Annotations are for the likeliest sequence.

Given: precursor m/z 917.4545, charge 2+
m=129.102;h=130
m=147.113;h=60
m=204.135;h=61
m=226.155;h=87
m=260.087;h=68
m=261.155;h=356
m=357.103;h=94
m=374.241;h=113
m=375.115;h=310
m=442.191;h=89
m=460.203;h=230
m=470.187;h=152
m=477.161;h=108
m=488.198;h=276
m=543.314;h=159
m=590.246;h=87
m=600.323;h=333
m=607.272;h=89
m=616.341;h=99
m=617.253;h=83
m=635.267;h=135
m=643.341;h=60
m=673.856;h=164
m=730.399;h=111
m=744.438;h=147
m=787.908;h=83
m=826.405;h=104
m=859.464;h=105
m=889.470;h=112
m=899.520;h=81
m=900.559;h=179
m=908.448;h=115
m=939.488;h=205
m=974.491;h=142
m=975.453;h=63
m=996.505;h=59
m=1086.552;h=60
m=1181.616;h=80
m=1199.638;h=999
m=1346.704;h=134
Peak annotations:
129.102	y_1-18
147.113	y_1
204.135	y_2
226.155	PK internal
260.087	b_3
261.155	y_3
357.103	b_4-18
374.241	y_4
375.115	b_4
460.203	a_5
470.187	b_5-18
488.198	b_5
600.323	y_12^2+
607.272	a_6
616.341	y_7
617.253	b_6-18
635.267	b_6
673.856	y_13^2+
730.399	y_14^2+
744.438	y_8
787.908	y_15^2+
859.464	y_9
908.448	precursor-18^2+
974.491	y_10
1199.638	y_12
1346.704	y_13
Best candidate: SGDDLFPKDDKGNAIGGK
P(correct): 0.99
PTMs: none
Elemental formula: C78H124N22O29
Error: +2.2 ppm
Share of listed intensity explained: 76%
Bonds covered: 12 of 17
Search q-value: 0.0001
From protein: Aldo-keto reductase family 1 member B10 (AKR1B10, O60218)
Position in protein: 118-135
Precursor neutral mass: 1832.894 Da

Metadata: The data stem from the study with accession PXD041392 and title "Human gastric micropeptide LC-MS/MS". The sample derives from Homo sapiens. Experimental condition: extract: 3-10 kDa ultrafiltration fraction. Peptides were generated by digestion with trypsin. Acquisition: HCD on Orbitrap Fusion Lumos.